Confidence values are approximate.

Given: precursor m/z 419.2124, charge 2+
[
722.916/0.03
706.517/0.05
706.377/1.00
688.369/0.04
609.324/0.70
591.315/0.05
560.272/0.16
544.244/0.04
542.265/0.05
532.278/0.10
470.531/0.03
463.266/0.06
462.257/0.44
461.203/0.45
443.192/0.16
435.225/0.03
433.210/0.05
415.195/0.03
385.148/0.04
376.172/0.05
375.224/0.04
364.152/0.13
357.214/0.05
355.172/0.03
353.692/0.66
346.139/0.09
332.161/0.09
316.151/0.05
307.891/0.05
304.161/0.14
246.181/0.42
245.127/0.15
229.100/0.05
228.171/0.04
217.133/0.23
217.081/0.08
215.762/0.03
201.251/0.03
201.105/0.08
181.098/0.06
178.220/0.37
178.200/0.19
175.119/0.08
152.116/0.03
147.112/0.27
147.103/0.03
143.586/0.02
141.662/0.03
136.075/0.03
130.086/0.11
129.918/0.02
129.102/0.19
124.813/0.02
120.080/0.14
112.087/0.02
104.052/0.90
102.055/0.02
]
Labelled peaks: 706.38 y6; 104.05 imm. M; 609.32 y5; 353.69 y6++; 461.20 PFSE internal; 462.26 y4; 246.18 y2; 147.11 y1; 217.13 PF-CO internal; 129.10 y1-H2O; 560.27 PFSEV internal; 245.13 PF internal; 120.08 imm. F; 364.15 FSE internal; 130.09 y1-NH3; 346.14 FSE-H2O internal; 332.16 PFS internal; 201.11 a2; 217.08 SE internal; 591.32 y5-H2O; 376.17 b3; 316.15 SEV internal; 229.10 b2; 357.21 y3-H2O; 228.17 y2-H2O; 688.37 y6-H2O; 375.22 y3; 102.06 imm. E
Candidate peptides:
* MPFSEVK, confident, 99%
Mods: none
Formula: C38H60N8O11S
Theoretical neutral mass: 836.4102 Da
Mass error: +0.0 ppm
Share of listed intensity explained: 78%
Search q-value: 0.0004
Order not shown by the fragments: none

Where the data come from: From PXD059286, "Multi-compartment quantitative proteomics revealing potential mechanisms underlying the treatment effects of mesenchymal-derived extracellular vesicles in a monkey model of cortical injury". organism=Macaca mulatta. High Select depletion of abundant plasma proteins, detergent-cocktail extraction, precipitation and on-pellet trypsin digestion (SEPOD); nano-LC on 65 cm CSH C18 column, 180 min gradient, Orbitrap Fusion Lumos DDA, 240k MS1, HCD MS2 in Orbitrap. Recorded for this sample: material: depleted plasma; health: cortical injury of primary motor cortex; time: 14 days after injury (before second infusion). Proteins were digested with trypsin. Acquired on Orbitrap Fusion Lumos with HCD.